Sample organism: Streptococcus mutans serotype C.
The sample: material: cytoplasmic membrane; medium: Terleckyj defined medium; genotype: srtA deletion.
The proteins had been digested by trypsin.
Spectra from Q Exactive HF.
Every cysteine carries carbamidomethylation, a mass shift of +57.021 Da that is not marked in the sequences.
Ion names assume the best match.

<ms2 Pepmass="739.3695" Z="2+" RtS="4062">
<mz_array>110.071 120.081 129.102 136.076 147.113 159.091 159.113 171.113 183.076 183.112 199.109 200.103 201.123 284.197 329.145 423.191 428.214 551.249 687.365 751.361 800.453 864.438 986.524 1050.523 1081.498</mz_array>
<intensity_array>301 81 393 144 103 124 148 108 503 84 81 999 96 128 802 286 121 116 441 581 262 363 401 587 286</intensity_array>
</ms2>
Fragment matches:
mz,ion
147.113,y1
423.191,y3
551.249,y4
751.361,y6
864.438,y7
1050.523,y8
200.103,b2
329.145,b3
428.214,b4
129.102,y1-18
687.365,y6-64
800.453,y7-64
986.524,y8-64
183.076,b2-17
183.112,int. LS-18
201.123,int. LS
159.091,imm. W
Peptide candidates:
* AQEVWLSLQM[Oxidation]EK, 99%
PTMs: oxidation on M10
Elemental formula: C65H104N16O21S
Explained intensity: 83%
Backbone bonds with an ion: 8 of 11
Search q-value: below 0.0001
Protein: Penicillin-binding protein PBP1A (pbp1a, A0AAX1K0V0)
Protein's organism: Streptococcus mutans
Neutral mass: 1476.724 Da
Order taken from the database: A1-Q2, S7-L8, M10-E11